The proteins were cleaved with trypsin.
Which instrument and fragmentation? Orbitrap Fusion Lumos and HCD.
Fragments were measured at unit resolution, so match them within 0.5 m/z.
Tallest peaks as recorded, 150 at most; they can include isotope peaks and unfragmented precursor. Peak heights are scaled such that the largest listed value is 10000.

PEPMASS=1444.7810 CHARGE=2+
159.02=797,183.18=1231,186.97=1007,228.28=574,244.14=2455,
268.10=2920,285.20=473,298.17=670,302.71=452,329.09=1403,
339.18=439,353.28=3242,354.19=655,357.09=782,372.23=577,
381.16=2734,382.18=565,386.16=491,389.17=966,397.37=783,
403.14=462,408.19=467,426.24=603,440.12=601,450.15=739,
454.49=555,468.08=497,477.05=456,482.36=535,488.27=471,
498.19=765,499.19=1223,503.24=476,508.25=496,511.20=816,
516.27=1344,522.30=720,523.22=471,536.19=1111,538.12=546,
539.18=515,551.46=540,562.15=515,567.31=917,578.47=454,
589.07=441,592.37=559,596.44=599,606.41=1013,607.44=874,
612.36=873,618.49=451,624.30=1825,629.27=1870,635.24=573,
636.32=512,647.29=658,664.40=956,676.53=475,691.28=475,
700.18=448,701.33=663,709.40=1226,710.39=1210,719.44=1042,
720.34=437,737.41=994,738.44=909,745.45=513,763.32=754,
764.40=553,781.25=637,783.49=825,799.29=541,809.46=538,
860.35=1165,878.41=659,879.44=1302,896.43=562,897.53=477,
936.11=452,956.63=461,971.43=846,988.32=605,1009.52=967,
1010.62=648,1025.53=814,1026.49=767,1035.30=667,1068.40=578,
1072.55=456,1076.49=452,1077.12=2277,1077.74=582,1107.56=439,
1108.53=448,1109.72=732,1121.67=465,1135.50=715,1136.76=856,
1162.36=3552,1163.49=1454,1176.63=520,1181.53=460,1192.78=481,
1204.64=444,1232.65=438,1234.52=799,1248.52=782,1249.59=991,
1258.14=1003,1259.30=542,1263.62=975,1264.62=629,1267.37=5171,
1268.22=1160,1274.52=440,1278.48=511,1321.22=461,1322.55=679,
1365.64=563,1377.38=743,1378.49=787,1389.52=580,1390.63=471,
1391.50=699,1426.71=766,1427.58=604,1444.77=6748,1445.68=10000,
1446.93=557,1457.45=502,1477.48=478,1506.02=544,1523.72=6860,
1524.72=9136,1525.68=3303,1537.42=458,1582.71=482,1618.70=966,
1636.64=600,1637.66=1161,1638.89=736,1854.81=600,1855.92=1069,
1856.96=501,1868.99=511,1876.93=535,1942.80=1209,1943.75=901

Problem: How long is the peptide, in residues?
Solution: Peptide length = 26 residues.

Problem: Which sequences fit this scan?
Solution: SVGLPIGLPLSSMIPYTHFDVQFLEK - 90%

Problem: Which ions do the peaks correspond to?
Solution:
y12: 1523.72
y9: 1162.36
b3: 244.14
b7: 624.30
y9 isotope: 1163.49
a4: 329.09
a8: 709.40
y7-H2O: 860.35
y4: 536.19
b8-H2O: 719.44
b7-H2O: 606.41
b2: 186.97
b8: 737.41
y10: 1263.62
y3: 389.17
y13-H2O: 1618.70
y5: 664.40
b6: 567.31
y16^2+: 971.43
y8: 1025.53
b13-H2O: 1234.52
a2: 159.02
b4: 357.09
y11: 1426.71
y6: 763.32
y7: 878.41
y5-NH3: 647.29
y10 isotope: 1264.62
y11 isotope: 1427.58
a5: 426.24
y15: 1854.81
a7: 596.44
y3-NH3: 372.23
b14: 1365.64
y6-H2O: 745.45
b12: 1121.67
b4-H2O: 339.18
b8-H2O isotope: 720.34